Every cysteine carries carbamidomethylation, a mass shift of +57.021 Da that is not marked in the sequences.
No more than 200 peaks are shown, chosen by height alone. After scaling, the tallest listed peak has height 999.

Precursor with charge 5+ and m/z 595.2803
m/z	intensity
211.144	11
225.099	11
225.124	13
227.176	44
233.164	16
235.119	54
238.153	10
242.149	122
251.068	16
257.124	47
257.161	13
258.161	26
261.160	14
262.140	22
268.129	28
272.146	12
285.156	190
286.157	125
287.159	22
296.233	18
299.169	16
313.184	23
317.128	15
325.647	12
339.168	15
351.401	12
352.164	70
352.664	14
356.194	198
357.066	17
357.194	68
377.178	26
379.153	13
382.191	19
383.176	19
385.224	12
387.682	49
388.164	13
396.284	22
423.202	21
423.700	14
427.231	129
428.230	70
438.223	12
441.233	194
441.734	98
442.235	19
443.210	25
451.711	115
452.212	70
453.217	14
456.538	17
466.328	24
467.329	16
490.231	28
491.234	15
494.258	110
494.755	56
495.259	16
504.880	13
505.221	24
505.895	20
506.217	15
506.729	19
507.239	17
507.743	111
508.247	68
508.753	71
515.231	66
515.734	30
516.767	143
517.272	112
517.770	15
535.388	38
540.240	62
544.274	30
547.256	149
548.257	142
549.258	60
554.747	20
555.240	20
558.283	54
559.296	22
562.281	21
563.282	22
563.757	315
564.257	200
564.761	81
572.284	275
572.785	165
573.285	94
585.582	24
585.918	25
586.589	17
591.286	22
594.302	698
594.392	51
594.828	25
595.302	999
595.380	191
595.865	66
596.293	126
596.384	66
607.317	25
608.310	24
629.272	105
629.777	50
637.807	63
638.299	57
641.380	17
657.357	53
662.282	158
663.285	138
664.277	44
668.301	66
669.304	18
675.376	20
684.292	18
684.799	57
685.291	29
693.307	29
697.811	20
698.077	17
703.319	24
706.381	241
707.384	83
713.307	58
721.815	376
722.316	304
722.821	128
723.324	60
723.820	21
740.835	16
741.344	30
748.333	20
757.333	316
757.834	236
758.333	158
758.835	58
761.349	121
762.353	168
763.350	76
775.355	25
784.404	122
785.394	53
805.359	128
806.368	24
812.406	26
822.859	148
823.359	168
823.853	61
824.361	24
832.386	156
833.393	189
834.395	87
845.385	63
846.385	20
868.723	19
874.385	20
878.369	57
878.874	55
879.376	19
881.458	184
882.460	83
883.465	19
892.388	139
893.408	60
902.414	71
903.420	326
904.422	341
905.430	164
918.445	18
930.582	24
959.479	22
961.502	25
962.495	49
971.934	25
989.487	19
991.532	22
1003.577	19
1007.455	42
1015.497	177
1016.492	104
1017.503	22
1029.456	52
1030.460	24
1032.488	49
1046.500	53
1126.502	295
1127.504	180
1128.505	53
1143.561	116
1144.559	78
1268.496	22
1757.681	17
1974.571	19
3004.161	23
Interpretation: LAPSFSFHAAGLQMAGQMPHSHQYSDR picked at isotope +1
Confidence: 90%
Runners-up: none
Elemental formula: C130H191N39O38S2 | Matched intensity: 32% | From protein: Dual specificity tyrosine-phosphorylation-regulated kinase 1A (DYRK1A, Q13627) | Protein positions: 17-43 | Taxon: Homo sapiens | Neutral mass: 2971.365 Da (M+1 peak)
Ions assigned: 242.149 [internal-AGL], 257.124 [internal-AGQ], 299.169 [internal-GLQ], 317.128 [internal-GQM], 325.647 [y5-H2O++], 377.178 [y3+], 388.164 [internal-QMAG], 505.221 [y13+++], 506.217 [y8-H2O++], 515.231 [y8++], 515.734 [y8++ iso1], 540.240 [y4+], 554.747 [y9-H2O++], 555.240 [y9-NH3++], 563.757 [y9++], 564.257 [y9++ iso1], 564.761 [y9++ iso2], 629.272 [y10++], 629.777 [y10++ iso1], 668.301 [y5+], 669.304 [y5+ iso1], 684.292 [y11-H2O++], 684.799 [y11-NH3++], 693.307 [y11++], 703.319 [internal-PSFSFH], 713.307 [y12-NH3++], 721.815 [y12++], 722.316 [y12++ iso1], 722.821 [y12++ iso2], 723.324 [y12++ iso3], 741.344 [y20+++], 748.333 [y13-H2O++], 757.333 [y13++], 757.834 [y13++ iso1], 758.333 [y13++ iso2], 758.835 [y13++ iso3], 785.394 [b16-NH3++], 805.359 [y6+], 806.368 [y6+ iso1], 822.859 [y14++], 823.359 [y14++ iso1], 874.385 [y7-H2O+], 878.369 [y15-NH3++], 878.874 [y15-NH3++ iso1], 879.376 [y15-NH3++ iso2], 892.388 [y7+], 971.934 [y17++], 1007.455 [y18++], 1029.456 [y8+], 1030.460 [y8+ iso1], 1126.502 [y9+], 1127.504 [y9+ iso1], 1128.505 [y9+ iso2], 1143.561 [b22-H2O++]

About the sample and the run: Material from Homo sapiens was analysed. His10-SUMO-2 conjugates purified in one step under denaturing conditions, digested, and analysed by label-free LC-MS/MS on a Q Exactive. Experimental condition: strain: U2OS; treatment: hydroxyurea; time: 24 h; extract: His10-SUMO-2 conjugate purification (denaturing). Protease: trypsin. These are HCD spectra.